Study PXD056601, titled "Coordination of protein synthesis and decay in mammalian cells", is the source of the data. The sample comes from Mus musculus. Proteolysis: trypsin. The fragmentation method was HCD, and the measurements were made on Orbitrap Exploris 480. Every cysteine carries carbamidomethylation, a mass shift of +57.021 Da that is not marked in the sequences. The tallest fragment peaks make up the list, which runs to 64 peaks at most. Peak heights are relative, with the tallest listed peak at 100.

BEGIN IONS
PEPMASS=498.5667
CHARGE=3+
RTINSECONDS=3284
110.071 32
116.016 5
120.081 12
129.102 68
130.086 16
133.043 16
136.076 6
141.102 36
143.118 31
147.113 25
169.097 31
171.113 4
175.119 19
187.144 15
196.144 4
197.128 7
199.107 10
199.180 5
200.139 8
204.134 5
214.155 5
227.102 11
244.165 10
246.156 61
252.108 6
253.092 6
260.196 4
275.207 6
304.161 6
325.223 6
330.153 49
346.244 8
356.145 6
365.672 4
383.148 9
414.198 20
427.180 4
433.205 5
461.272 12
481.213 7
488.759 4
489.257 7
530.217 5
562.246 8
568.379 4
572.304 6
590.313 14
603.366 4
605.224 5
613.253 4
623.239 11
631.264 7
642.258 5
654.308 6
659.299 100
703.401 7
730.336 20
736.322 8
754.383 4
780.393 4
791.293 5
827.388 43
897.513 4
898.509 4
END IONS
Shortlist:
- MNHFTCLEDAKK (confidence 0.99)
Modified residues: only the fixed ones
Chemical formula: C63H100N18O20S2
Precursor error: -1.3 ppm
Matched intensity: 28%
Cleavages seen: 9 of 11
Protein: Protein mono-ADP-ribosyltransferase PARP3 (Parp3, Q3ULW8)
Position in protein: 109-120
Measured neutral mass: 1492.678 Da
Order taken from the database: M1-H3
Identified fragments:
immonium H 110.071
immonium F 120.081
y1-H2O 129.102
y1-NH3 130.086
immonium C(cam) 133.043
y1 147.113
y2 275.207
y3 346.244
b3 383.148
y4 461.272
b4 530.217
y5-H2O 572.304
y5 590.313
b5-H2O 613.253
b5 631.264
y6 703.401
b6 791.293
Likely interfering peptide: GIPAPEEER/2 at m/z 499.25, with b2 171.113, y1 175.119, y2 304.161, y3 433.205, y4 562.246, y5 659.299, y6 730.336, y7 827.388